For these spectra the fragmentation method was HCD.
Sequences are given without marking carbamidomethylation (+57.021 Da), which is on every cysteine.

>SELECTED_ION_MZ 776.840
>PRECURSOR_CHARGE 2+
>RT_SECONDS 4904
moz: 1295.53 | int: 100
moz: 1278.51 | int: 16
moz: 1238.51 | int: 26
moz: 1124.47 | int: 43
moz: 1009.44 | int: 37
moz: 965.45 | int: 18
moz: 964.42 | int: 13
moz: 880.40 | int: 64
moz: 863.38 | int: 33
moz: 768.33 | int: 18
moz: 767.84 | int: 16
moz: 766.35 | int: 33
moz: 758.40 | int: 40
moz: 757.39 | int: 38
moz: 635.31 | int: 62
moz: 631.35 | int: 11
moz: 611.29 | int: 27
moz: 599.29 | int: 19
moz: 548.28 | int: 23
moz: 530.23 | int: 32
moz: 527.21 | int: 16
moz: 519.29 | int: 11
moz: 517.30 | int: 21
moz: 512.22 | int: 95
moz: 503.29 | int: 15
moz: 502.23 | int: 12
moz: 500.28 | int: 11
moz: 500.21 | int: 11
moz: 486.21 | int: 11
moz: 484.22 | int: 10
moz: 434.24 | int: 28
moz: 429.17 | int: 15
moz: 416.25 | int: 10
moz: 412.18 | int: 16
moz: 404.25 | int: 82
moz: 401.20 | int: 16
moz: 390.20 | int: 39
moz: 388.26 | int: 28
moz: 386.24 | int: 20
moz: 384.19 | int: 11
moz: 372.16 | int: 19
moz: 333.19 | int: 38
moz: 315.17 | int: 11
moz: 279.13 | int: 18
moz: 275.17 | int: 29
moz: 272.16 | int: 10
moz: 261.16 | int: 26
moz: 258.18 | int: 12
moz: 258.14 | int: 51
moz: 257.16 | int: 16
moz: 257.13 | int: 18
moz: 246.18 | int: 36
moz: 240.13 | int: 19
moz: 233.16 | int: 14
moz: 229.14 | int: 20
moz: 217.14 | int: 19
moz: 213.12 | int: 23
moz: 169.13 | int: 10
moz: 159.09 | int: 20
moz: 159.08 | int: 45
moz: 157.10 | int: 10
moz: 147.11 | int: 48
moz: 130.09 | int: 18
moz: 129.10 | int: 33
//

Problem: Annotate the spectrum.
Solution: 129.10 [y(1)-H2O], 130.09 [y(1)-NH3], 147.11 [y(1)], 157.10 [int. GV], 159.08 [b(2)], 159.09 [Imm-W], 240.13 [b(3)-H2O], 258.14 [b(3)], 315.17 [b(4)], 333.19 [y(2)], 412.18 [b(5)-NH3], 434.24 [y(3)], 527.21 [b(6)-NH3], 548.28 [y(4)], 635.31 [y(5)], 766.35 [y(6)], 767.84 [precursor-H2O^2], 768.33 [precursor-NH3^2], 863.38 [y(7)-NH3], 880.40 [y(7)], 1009.44 [y(8)], 1124.47 [y(9)], 1238.51 [y(10)], 1278.51 [y(11)-NH3], 1295.53 [y(11)]

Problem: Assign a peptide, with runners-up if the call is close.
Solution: {"TGVGNDENMSNTWK": "99%"}